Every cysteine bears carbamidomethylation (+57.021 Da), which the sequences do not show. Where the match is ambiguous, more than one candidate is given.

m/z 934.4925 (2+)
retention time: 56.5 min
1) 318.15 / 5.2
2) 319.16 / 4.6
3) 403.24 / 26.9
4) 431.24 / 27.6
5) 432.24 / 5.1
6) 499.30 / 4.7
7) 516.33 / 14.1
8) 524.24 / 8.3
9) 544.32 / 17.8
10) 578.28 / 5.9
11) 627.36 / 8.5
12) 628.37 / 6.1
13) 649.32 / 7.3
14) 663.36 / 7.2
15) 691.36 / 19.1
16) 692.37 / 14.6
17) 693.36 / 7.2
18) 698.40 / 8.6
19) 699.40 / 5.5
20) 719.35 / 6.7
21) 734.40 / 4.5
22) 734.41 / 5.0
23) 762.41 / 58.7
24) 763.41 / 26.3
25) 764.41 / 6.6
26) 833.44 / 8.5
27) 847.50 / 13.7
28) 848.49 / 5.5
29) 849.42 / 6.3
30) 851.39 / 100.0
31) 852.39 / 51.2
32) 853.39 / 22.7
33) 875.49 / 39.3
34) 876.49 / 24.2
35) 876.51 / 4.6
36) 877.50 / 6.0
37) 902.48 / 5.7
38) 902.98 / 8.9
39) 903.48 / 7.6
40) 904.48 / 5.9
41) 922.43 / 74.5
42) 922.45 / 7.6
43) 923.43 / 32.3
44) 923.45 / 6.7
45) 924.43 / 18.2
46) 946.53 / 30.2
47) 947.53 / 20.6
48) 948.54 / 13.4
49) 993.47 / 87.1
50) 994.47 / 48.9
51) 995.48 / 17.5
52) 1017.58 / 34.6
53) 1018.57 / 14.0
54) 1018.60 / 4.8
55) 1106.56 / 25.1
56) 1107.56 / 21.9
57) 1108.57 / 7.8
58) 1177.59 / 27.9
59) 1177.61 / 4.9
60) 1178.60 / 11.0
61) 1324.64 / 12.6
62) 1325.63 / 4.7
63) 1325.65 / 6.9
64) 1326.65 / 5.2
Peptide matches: {"LGFILM(ox)AIAAPTEYWR": 0.99}
Modifications: oxidation on M6
Molecular formula: C89H134N20O22S
Precursor mass error: +0.1 ppm
Share of listed intensity explained: 75%
Backbone bonds with an ion: 10 of 15
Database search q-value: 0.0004
Fragment assignments: [(524.24, "y(3)"), (851.39, "y(6)"), (922.43, "y(7)"), (993.47, "y(8)"), (1106.56, "y(9)"), (1177.59, "y(10)"), (1324.64, "y(11)"), (719.35, "y(12) 2+"), (849.42, "y(14) 2+"), (318.15, "b(3)"), (431.24, "b(4)"), (544.32, "b(5)"), (691.36, "b(6)"), (762.41, "b(7)"), (875.49, "b(8)"), (946.53, "b(9)"), (1017.58, "b(10)"), (833.44, "y(6)-H2O"), (403.24, "a(4)"), (516.33, "a(5)"), (663.36, "a(6)"), (734.41, "a(7)"), (847.50, "a(8)"), (432.24, "b(4) iso1"), (763.41, "b(7) iso1"), (852.39, "y(6) iso1"), (876.49, "b(8) iso1"), (947.53, "b(9) iso1"), (994.47, "y(8) iso1"), (1018.57, "b(10) iso1"), (1107.56, "y(9) iso1"), (1325.63, "y(11) iso1")]

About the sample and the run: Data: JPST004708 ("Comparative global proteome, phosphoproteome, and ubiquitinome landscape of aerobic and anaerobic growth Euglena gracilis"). Sample organism: Euglena gracilis. Sample conditions: strain: NIES-48; material: cells; treatment: aerobic; medium: nitrogen-free modified Cramer-Myers medium pH 3.5; extract: K-epsilon-GG ubiquitin remnant peptide enrichment; method: timsTOF HT, 60 min gradient, DDA. The proteins were cleaved with trypsin. MS2 resolution: low (0.5 m/z tolerance).